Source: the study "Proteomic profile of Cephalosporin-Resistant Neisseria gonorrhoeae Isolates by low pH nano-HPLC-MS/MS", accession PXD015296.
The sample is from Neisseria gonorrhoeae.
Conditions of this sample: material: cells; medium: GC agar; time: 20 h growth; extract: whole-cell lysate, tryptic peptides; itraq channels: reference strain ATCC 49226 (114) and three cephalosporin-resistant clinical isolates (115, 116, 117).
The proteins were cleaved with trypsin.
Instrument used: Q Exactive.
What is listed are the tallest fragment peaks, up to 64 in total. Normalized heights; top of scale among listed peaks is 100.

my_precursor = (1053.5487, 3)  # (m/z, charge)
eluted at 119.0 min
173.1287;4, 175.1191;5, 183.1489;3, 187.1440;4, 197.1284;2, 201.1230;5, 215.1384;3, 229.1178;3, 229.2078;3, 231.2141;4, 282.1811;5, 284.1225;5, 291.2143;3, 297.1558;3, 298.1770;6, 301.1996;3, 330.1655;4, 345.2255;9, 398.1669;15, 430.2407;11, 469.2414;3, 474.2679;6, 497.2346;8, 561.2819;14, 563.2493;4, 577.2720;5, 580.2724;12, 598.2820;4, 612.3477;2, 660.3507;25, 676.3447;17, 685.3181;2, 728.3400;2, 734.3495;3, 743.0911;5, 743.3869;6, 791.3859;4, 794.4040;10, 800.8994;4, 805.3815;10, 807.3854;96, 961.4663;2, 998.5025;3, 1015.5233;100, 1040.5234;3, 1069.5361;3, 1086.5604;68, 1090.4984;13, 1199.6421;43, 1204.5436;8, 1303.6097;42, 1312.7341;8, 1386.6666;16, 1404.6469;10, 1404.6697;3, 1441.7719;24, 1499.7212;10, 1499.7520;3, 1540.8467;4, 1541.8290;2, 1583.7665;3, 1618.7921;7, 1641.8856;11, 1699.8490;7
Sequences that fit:
  [iTRAQ4plex]-GVEMVM[Oxidation]PGENVTITVELIAPIAMEEGLR, 0.75
  [iTRAQ4plex]-GVEM[Oxidation]VMPGENVTITVELIAPIAMEEGLR, 0.20
Peak identities for the first candidate: y9 1015.52, b6 807.39, y10 1086.56, y11 1199.64, b11 1303.61, b5 660.35, y13 1441.77, PGEN internal 398.17, b4 561.28, b9 1090.50, y15 1641.89, b3 430.24, y7 805.38, b13-H2O 1499.72, y3 345.23, y12 1312.73, PGENV internal 497.23, b10 1204.54, b15-H2O 1699.85, b14 1618.79, y4 474.27, b6-CH4SO 743.39, y1 175.12, PGE internal 284.12, VT internal 201.12, IAP internal 282.18, PGENVT internal 598.28, VT-CO internal 173.13, TI-CO internal 187.14, TVE internal 330.17, y14 1540.85, y10-NH3 1069.54, y6 734.35, TI internal 215.14, b12 1404.67, y9-NH3 998.50, b2 301.20, VE internal 229.12, b8 961.47, TI-H2O internal 197.13